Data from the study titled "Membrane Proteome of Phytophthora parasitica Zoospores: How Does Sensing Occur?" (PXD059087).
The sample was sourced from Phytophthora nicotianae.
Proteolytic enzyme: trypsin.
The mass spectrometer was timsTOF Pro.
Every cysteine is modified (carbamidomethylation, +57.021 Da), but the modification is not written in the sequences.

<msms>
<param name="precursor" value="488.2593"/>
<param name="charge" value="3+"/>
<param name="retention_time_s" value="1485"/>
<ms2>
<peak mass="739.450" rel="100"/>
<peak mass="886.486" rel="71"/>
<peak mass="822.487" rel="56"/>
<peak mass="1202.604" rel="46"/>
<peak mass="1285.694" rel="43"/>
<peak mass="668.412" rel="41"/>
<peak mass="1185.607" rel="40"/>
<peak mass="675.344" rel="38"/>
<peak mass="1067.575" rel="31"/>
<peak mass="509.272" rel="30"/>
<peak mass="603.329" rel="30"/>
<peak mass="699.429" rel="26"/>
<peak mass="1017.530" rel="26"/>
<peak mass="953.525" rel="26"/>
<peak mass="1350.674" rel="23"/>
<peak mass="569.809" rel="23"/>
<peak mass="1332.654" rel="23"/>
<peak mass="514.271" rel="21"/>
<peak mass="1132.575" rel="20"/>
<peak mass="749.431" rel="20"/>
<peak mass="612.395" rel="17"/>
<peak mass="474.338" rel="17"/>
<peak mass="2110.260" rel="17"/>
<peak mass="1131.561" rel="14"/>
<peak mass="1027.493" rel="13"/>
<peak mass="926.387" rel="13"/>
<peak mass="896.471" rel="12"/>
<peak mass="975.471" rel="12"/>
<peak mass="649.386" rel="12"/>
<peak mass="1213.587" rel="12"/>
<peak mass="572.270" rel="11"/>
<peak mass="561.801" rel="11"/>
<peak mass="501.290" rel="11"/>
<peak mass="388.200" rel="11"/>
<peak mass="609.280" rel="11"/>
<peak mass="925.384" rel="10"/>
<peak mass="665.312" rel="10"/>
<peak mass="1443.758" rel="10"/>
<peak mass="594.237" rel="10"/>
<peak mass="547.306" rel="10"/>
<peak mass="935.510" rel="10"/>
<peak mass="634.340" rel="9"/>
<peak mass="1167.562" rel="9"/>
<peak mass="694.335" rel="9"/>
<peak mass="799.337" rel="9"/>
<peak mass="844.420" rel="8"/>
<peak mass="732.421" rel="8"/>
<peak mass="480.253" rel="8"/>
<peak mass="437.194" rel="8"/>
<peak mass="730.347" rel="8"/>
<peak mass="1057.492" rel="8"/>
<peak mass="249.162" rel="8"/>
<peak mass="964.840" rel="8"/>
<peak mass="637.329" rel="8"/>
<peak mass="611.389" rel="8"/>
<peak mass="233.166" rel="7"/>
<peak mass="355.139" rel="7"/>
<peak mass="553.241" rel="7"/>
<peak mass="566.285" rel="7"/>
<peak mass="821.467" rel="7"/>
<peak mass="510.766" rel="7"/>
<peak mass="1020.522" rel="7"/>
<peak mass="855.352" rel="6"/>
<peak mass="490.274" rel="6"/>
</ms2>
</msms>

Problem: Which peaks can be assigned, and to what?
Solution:
233.17 → a2
474.34 → y4
509.27 → y9++
566.29 → y10++
611.39 → y5
668.41 → y6
675.34 → y12++
739.45 → y7
822.49 → y8-CH4SO
886.49 → y8
953.53 → y9-CH4SO
1017.53 → y9
1067.58 → y10-CH4SO
1131.56 → y10
1202.60 → y11
1332.65 → y12-NH3

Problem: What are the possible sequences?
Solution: LFANMM[Oxidation]AGHTLLK
Confidence: confident, 99%

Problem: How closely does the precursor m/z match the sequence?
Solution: The theoretical value, m/z 488.2564, yields a relative error of +6.0 ppm.

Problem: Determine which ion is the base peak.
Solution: The ion at m/z 739.450 is y7, corresponding to the last 7 residues (AGHTLLK), charge 1+.

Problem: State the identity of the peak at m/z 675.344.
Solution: The identity of the m/z 675.344 peak is y12++: the last 12 residues (FANMMAGHTLLK), charge 2+.

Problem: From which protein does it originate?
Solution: ATP synthase subunit a (atp6, A0A222AK73), residues 167 to 179.